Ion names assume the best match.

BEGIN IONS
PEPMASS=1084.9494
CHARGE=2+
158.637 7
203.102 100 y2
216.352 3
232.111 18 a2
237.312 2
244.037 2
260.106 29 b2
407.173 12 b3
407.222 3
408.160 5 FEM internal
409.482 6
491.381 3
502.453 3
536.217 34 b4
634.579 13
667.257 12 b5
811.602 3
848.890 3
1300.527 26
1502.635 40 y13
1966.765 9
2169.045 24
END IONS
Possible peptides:
1. C(cam)VFEMPNENDKLNDMEPS, probability 0.90
Mods: carbamidomethylation on C1
Formula: C89H137N23O34S3
Precursor mass error: -0.8 ppm
Matched intensity: 70%
Backbone bonds with an ion: 5 of 17
From protein: Vesicle-associated membrane protein-associated protein A (VAPA, Q9P0L0)
Residues: 128-145
Organism: Homo sapiens
Observed mass: 2167.884 Da
Order not fixed by the main ion series: C1-V2, P6-E16, P17-S18

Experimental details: Biological source: Homo sapiens. Experimental condition: strain: HCT116; material: cells; treatment: DSP crosslinking; extract: immunoprecipitation, on-bead tryptic digest. Peptides were generated by digestion with trypsin. Spectrometer: Q Exactive Plus. These are deconvoluted peaks, so an ion of higher charge, the precursor included, can appear at its 1+ m/z.